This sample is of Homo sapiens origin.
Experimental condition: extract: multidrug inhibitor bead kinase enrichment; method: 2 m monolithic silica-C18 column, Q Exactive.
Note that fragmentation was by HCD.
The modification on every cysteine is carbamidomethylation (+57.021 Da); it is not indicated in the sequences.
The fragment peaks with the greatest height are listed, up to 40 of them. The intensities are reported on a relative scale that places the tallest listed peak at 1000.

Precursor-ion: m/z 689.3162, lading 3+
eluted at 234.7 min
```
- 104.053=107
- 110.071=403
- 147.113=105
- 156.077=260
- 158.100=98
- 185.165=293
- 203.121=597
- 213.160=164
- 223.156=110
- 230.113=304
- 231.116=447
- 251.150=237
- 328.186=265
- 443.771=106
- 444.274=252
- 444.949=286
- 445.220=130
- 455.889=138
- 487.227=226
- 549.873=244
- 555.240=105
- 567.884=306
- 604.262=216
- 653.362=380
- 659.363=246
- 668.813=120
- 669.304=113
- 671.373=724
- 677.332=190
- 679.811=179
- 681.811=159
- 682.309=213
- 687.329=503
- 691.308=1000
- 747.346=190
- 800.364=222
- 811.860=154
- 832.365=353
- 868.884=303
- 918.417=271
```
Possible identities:
- MVVNEGSDGGQ[+0.9840]SVYHVHLH | 0.85
- none of these | 0.15
Mods: deamidation on Q11 | Molecular formula: C88H132N26O30S | Matched intensity: 30% | Source protein: Adenosine 5'-monophosphoramidase HINT1 (HINT1, P49773) | Protein's organism: Homo sapiens | Neutral mass: 2064.927 Da | Order taken from the database: M1-V2, G6-L18
Assignments: imm(M) (104.053); imm(H) (110.071); y1+ (156.077); a2+ (203.121); b2+ (231.116); y2-H2O+ (251.150); int(SVYH) (487.227); y14++ (747.346); y15++ (811.860); y16++ (868.884); y17++ (918.417)